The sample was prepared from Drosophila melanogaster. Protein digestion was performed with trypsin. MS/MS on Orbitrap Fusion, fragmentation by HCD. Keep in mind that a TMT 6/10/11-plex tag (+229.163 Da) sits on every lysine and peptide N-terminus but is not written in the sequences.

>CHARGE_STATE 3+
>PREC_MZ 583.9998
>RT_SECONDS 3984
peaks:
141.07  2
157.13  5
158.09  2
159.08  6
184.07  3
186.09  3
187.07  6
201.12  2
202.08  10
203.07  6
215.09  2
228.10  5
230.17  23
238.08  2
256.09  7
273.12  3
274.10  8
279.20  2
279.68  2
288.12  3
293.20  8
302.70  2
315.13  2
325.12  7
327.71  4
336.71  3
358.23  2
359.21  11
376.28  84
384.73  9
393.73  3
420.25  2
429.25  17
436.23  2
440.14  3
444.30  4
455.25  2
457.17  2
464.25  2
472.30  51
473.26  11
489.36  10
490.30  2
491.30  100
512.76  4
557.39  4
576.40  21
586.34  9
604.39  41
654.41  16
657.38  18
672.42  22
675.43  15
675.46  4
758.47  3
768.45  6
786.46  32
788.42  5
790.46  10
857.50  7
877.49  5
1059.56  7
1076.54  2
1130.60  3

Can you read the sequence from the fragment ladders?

The 3+ precursor ion, m/z 583.9998, has neutral mass 1748.978 Da.

Here is the y series, read from the C-terminus and starting from water plus a proton (19.018):
y1 376.28: +357.26 = K(+229.16)
y2 489.36: +113.08 = L/I
y3 576.40: +87.04 = S
y4 675.46: +99.06 = V
Delta (MH+ - last y): 1074.52 = an unread stretch

Beginning at a proton (1.007), read the b ions from the N-terminus:
b1 358.23: +357.22 = Q with the terminal +229.16
b2 473.26: +115.03 = D
b3 586.34: +113.08 = L/I
b4 657.38: +71.04 = A
b5 788.42: +131.04 = M

Across the two ladders, b 788.42 to the complement of y 675.46: 287.11 = possibly T + W

The steps fix QDLAM<gap 287.11>VSLK, where a mass stands for residues that they leave open. Each L may be isoleucine.

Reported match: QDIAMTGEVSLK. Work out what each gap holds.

- TGE: calculated 287.112, observed 287.11
Whole peptide: calculated 1748.975 Da, measured 1748.978.

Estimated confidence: 0.99
Peak annotations:
ion	m/z
y1	376.28
y2	489.36
y3	576.40
y4	675.46
b1	358.23
b2	473.26
b3	586.34
b4	657.38
b5	788.42
b2-H2O	455.25
internal TGE	288.12
whole tag	230.17
Another precursor seems to contribute: ELISNASDALEK, 3+, precursor 583.34. Ions: b2 472.30, b4 672.42, b5 786.46, b6 857.50, b8 1059.56, b9 1130.60